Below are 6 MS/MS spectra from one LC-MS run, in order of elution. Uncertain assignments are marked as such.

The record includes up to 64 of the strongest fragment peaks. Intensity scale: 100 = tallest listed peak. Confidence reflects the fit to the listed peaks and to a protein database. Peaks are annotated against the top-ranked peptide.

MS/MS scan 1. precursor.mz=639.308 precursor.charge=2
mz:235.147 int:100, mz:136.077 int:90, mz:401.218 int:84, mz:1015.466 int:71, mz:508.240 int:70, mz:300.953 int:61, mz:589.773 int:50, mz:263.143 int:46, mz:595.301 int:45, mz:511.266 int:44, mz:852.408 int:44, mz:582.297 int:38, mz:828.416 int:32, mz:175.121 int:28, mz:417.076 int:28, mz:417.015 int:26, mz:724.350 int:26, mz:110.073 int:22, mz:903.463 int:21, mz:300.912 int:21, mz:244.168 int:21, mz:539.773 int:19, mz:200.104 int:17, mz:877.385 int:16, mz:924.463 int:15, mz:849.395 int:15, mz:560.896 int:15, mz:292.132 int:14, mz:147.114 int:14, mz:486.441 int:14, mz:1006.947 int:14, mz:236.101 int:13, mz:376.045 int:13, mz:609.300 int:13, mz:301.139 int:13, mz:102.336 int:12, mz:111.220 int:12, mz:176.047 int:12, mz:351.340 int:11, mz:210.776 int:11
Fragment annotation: 175.121 (y1), 401.218 (y3), 595.301 (y4), 724.350 (y5), 852.408 (y6), 1015.466 (y7), 508.240 (y7++), 589.773 (y8++), 263.143 (b2), 877.385 (b6), 235.147 (a2), 849.395 (a6), 292.132 (int. YQ), 110.073 (imm(H)), 136.077 (imm(Y))
What it could be:
* VYYQEH(+57.02)PER	medium
Measured neutral mass: 1276.601 Da

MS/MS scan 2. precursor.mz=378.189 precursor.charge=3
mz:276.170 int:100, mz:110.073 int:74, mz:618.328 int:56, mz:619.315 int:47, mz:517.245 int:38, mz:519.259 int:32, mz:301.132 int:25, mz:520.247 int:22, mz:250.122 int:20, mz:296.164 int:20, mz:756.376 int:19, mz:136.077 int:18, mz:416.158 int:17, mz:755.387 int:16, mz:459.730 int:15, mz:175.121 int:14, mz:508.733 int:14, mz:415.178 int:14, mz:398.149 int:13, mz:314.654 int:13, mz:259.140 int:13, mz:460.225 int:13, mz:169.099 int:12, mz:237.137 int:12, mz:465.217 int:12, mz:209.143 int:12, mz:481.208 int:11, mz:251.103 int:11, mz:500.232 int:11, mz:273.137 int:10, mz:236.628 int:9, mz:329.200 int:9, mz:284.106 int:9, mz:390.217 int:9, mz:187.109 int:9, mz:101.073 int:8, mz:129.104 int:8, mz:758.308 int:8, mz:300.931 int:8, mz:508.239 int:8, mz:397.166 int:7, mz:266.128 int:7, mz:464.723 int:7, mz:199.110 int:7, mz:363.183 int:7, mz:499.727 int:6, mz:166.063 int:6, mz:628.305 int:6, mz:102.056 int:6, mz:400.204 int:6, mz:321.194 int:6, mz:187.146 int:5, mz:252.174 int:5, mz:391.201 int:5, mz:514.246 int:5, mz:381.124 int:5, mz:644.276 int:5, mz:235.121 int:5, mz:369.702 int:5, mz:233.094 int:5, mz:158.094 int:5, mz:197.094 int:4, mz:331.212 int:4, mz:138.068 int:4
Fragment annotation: 175.121 (y1), 276.170 (y2), 391.201 (y3), 520.247 (y4), 619.315 (y5), 756.376 (y6), 460.225 (y7++), 517.245 (y8++), 514.246 (b4), 158.094 (y1-NH3), 259.140 (y2-NH3), 508.239 (y8-H2O++), 508.733 (y8-NH3++), 197.094 (b2-NH3), 209.143 (int. HV-CO), 237.137 (int. HV), 273.137 (int. YH-CO), 301.132 (int. YH), 400.204 (int. YHV), 415.178 (int. NYH), 481.208 (int. HVEN(+0.98)), 102.056 (imm(E)), 110.073 (imm(H)), 136.077 (imm(Y))
What it could be:
* VNYHVEN(+0.98)TR	fairly high
* VN(+0.98)YHVENTR	very low
Too few site-determining ions to place the modification firmly.
Mods: deamidation on N7; Formula: C48H73N15O17; Theoretical neutral mass: 1131.5309 Da; Cleavages seen: 8 of 8; Organism: Leuconostoc gelidum; Measured neutral mass: 1131.545 Da; Order not fixed by the main ion series: none

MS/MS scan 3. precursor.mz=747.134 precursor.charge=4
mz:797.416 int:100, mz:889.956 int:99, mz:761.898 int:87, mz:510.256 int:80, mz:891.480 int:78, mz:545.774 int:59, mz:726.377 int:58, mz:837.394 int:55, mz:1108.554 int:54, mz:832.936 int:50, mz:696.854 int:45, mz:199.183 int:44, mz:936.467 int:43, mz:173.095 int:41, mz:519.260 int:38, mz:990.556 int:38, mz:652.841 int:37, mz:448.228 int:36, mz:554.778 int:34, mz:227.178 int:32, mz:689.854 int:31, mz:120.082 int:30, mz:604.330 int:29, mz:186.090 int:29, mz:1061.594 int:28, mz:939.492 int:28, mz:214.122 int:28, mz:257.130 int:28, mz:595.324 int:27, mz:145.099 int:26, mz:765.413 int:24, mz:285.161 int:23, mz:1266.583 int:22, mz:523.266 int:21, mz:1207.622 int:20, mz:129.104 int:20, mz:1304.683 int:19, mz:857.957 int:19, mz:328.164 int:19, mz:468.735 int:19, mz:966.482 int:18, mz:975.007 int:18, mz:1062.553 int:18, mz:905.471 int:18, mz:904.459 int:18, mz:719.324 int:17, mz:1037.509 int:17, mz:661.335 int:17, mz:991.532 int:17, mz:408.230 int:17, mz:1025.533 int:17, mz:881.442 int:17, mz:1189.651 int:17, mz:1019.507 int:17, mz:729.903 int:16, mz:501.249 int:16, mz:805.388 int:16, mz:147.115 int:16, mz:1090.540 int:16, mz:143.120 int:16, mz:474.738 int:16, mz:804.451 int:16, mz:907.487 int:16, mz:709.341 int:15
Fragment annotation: 147.115 (y1), 448.228 (y4), 604.330 (y5), 804.451 (y7), 891.480 (y8), 990.556 (y9), 1061.594 (y10), 1189.651 (y11), 595.324 (y11++), 1304.683 (y12), 652.841 (y12++), 726.377 (y13++), 761.898 (y14++), 797.416 (y15++), 832.936 (y16++), 889.956 (y17++), 939.492 (y18++), 975.007 (y19++), 1025.533 (y20++), 689.854 (y27++++), 173.095 (b2), 523.266 (b6), 709.341 (b8), 837.394 (b9), 936.467 (b10), 468.735 (b10++), 1037.509 (b11), 519.260 (b11++), 1108.554 (b12), 554.778 (b12++), 1207.622 (b13), 661.335 (b14++), 696.854 (b15++), 129.104 (y1-H2O), 765.413 (y15-CH4SO++), 857.957 (y17-CH4SO++), 881.442 (y17-NH3++), 907.487 (y18-CH4SO++), 1019.507 (b11-H2O), 510.256 (b11-H2O++), 1090.540 (b12-H2O), 545.774 (b12-H2O++), 145.099 (a2), 186.090 (int. NA), 214.122 (int. VN), 257.130 (int. NAA), 285.161 (int. AVN), 328.164 (int. NAAA), 120.082 (imm(F))
What it could be:
* ATGGVHN(+0.98)AQVTAVNAAAFDQAVSSLRPM(+15.99)GK	fairly high
Mods: deamidation on N7 and oxidation on M28; Formula: C126H205N39O43S; Theoretical neutral mass: 2984.4774 Da; Cleavages seen: 22 of 29; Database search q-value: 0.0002; Measured neutral mass: 2984.507 Da; Order not fixed by the main ion series: A1-T2, G4-H6, N7-A8, S24-L25, P27-G29

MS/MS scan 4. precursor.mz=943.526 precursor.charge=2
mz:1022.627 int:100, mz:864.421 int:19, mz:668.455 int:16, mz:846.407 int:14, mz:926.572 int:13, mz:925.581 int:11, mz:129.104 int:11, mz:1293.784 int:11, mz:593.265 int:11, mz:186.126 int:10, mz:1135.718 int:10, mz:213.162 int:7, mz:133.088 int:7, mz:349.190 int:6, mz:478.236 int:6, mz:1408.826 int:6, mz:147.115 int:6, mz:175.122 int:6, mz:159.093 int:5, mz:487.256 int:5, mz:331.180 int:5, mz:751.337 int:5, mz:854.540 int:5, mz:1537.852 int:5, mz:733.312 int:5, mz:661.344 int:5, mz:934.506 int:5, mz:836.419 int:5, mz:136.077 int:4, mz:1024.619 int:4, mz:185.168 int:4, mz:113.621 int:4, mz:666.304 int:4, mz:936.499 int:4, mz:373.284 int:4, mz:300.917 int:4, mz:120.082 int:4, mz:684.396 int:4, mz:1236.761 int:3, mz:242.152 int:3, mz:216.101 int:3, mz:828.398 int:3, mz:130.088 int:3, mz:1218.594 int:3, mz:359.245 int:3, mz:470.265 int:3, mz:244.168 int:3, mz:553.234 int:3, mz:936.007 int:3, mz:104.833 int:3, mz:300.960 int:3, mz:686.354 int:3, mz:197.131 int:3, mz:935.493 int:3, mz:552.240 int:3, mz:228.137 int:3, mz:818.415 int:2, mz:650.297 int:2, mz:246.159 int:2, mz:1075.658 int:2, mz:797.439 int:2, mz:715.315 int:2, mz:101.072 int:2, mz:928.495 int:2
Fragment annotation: 175.122 (y1), 246.159 (y2), 359.245 (y3), 668.455 (y6), 854.540 (y7), 925.581 (y8), 1022.627 (y9), 1135.718 (y10), 1236.761 (y11), 1293.784 (y12), 1537.852 (y14), 186.126 (b2), 349.190 (b3), 478.236 (b4), 593.265 (b5), 751.337 (b7), 864.421 (b8), 1218.594 (b11), 331.180 (b3-H2O), 846.407 (b8-H2O), 185.168 (int. VI-CO), 197.131 (int. PV), 213.162 (int. VI), 136.077 (imm(Y)), 159.093 (imm(W))
What it could be:
* GKYEDGTIPAWPVIIAR	high
Mods: none; Formula: C88H136N22O24; Theoretical neutral mass: 1885.0098 Da; Cleavages seen: 13 of 16; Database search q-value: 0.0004; Measured neutral mass: 1885.037 Da; Order not fixed by the main ion series: G1-K2, P12-I14

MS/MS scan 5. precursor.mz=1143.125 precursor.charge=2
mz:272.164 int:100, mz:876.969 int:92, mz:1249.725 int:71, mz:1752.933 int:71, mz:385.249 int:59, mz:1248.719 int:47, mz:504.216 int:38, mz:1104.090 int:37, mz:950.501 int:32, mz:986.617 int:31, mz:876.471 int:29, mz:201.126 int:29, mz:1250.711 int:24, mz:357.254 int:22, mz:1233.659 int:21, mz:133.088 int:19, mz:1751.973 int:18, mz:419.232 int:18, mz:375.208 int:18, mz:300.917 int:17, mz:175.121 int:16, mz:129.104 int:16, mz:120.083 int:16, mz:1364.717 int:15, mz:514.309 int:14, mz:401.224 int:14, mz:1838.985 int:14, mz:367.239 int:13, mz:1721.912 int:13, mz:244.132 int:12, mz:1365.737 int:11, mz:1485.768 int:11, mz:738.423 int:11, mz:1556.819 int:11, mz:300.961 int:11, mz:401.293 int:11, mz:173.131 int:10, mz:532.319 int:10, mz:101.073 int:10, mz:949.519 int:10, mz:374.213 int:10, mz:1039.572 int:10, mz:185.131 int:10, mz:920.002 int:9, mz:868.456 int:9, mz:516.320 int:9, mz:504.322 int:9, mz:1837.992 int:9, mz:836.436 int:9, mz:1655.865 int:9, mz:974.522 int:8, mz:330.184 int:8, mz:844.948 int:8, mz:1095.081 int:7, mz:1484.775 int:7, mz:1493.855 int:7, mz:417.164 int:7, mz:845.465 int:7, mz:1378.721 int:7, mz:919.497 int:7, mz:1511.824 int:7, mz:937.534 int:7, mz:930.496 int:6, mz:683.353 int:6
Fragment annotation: 175.121 (y1), 401.293 (y3), 516.320 (y4), 1039.572 (y9), 1364.717 (y12), 1655.865 (y15), 1752.933 (y16), 876.969 (y16++), 950.501 (y17++), 201.126 (b2), 272.164 (b3), 385.249 (b4), 532.319 (b5), 868.456 (y16-NH3++), 367.239 (b4-H2O), 514.309 (b5-H2O), 173.131 (a2), 357.254 (a4), 504.322 (a5), 504.216 (int. PGSFD), 120.083 (imm(F))
What it could be:
* SIALFPGSFDPLTN(+0.98)GHLDIIR via the M+1 peak	fairly high
Mods: deamidation on N14; Formula: C105H162N26O31; Theoretical neutral mass: 2283.1899 Da; Cleavages seen: 10 of 20; Organism: Leuconostoc gasicomitatum; Measured neutral mass: 2284.235 Da (M+1 peak); Order not fixed by the main ion series: S1-I2, G7-F9, D10-L12, T13-L17

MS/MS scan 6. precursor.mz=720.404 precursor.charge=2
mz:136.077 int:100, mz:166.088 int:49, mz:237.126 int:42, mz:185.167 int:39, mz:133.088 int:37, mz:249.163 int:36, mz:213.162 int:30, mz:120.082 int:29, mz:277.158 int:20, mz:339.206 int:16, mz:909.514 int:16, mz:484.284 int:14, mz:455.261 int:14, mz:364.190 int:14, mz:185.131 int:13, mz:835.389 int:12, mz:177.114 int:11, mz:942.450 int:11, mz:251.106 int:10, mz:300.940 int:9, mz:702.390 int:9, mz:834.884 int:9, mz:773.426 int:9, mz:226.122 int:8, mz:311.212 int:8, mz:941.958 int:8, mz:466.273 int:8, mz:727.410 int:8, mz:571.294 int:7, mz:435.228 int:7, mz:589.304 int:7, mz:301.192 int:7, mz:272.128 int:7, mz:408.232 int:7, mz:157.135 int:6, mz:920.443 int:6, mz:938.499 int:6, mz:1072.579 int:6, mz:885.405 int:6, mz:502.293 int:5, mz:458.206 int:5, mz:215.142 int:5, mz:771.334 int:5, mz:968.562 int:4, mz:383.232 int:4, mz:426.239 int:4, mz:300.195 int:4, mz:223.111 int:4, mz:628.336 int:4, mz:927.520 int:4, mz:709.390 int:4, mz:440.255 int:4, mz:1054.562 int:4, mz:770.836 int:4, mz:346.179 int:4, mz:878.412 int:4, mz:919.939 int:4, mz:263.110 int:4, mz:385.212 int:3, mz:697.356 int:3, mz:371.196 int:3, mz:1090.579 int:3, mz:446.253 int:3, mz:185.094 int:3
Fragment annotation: 166.088 (y1), 237.126 (y2), 213.162 (b2), 300.195 (b3), 502.293 (b5), 727.410 (b8), 927.520 (b10), 383.232 (b4-H2O), 484.284 (b5-H2O), 709.390 (b8-H2O), 909.514 (b10-H2O), 1072.579 (b11-H2O), 185.167 (a2), 157.135 (int. AI-CO), 185.131 (int. AI), 223.111 (int. SY-CO), 226.122 (int. PGA), 249.163 (int. YL-CO), 251.106 (int. SY), 277.158 (int. YL), 339.206 (int. PGAI), 346.179 (int. ISY-H2O), 364.190 (int. ISY), 426.239 (int. PGAIS), 435.228 (int. AISY), 589.304 (int. PGAISY), 120.082 (imm(F)), 136.077 (imm(Y))
What it could be:
* IVSTTPGAISYLAF	high
Mods: none; Formula: C68H106N14O20; Theoretical neutral mass: 1438.7708 Da; Cleavages seen: 7 of 13; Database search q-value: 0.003; Measured neutral mass: 1438.793 Da; Order not fixed by the main ion series: I1-V2, P6-A8, I9-S10, Y11-L12

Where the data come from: The sample: material: bacterial cells; medium: meat simulation medium; time: exponential growth phase. Proteins were digested with trypsin. Run on Q Exactive HF-X, fragmented with HCD.